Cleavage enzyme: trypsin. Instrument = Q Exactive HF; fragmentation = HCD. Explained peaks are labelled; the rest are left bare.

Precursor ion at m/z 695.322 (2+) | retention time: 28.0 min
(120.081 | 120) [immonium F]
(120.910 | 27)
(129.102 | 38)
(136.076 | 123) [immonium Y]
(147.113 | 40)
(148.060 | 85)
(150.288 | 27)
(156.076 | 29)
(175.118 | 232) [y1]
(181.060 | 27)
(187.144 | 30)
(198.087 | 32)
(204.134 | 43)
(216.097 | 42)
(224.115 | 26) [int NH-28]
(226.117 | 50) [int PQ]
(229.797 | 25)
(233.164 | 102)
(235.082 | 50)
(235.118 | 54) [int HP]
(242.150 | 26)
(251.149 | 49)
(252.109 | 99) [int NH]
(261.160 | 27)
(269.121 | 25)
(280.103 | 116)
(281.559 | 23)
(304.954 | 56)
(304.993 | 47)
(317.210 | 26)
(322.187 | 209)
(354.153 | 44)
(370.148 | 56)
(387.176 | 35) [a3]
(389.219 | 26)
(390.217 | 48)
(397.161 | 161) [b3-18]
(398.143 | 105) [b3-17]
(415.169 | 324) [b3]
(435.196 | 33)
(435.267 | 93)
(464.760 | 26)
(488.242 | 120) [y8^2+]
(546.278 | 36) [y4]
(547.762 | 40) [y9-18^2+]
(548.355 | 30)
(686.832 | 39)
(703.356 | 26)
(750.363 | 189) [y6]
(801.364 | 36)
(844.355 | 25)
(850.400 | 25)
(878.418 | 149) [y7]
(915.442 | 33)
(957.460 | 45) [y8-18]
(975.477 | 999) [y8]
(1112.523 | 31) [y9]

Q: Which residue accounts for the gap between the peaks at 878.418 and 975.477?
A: gap=97.059; residue=proline (P); residue mass=97.053

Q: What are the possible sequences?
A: YNHPQGFFSHR
Match probability: 99%
Also possible: nothing close

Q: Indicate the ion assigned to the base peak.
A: The identity of the m/z 975.477 peak is y8: the last 8 residues (PQGFFSHR), charge 1+.